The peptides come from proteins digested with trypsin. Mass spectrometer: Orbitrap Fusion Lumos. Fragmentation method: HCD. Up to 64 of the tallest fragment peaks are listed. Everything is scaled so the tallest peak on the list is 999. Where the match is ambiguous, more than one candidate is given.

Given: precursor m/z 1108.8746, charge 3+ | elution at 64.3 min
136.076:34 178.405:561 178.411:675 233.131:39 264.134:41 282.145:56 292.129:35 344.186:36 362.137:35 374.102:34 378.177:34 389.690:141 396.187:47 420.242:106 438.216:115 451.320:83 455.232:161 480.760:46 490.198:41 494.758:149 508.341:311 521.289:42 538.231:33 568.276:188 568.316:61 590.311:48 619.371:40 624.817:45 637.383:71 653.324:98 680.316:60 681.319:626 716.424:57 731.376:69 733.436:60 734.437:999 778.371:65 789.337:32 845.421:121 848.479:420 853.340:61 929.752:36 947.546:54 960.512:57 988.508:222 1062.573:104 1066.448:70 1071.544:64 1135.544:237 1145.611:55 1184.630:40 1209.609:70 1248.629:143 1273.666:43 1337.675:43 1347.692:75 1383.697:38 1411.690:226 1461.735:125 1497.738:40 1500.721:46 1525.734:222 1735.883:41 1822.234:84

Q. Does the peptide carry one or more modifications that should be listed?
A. Yes. Present: a TMTpro tag on the N-terminus, carbamidomethylation on C3, oxidation on M7, oxidation on M16 and a TMTpro tag on K23.

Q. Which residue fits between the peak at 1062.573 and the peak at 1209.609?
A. Here the gap is 147.036, a match for methionine (M) with oxidation with its residue mass of 147.035.

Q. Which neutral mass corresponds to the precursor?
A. The calculation (m/z − 1.00728) × 3 returns 3323.602 Da.

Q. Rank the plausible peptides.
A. [+304.2071]-DTC[+57.0215]PPLM[+15.9949]LYNPTTYQM[+15.9949]DVNPEGK[+304.2071] - very strong

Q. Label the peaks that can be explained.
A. 734.437 y4+, 681.319 b3+, 848.479 y5+, 508.341 y2+, 1135.544 b7+, 1411.690 b9+, 988.508 b6+, 1525.734 b10+, 455.232 int. PPLM[+15.9949], 1248.629 b8+, 1461.735 b10-CH4SO+, 420.242 b1+, 1062.573 y7+, 653.324 a3+, 451.320 y1+, 1347.692 b9-CH4SO+, 637.383 y3+, 1209.609 y8+, 731.376 int. PPLM[+15.9949]LY, 778.371 b4+, 1071.544 b7-CH4SO+, 568.316 int. PPLM[+15.9949]L, 716.424 y4-H2O+, 960.512 a6+, 1145.611 y8-CH4SO+, 947.546 y6+, 1500.721 y10+, 1337.675 y9+, 1273.666 y9-CH4SO+, 521.289 b2+, 1735.883 y13-CH4SO+, 490.198 int. QM[+15.9949]DV, 264.134 int. YQ-CO, 1184.630 b8-CH4SO+, 1497.738 a10+, 619.371 y3-H2O+, 1383.697 a9+, 292.129 int. YQ, 362.137 int. M[+15.9949]DV, 136.076 imm. Y, 538.231 int. M[+15.9949]LYN

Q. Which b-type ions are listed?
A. b1, b2, b3, b4, b6, b7, b8, b9 and b10.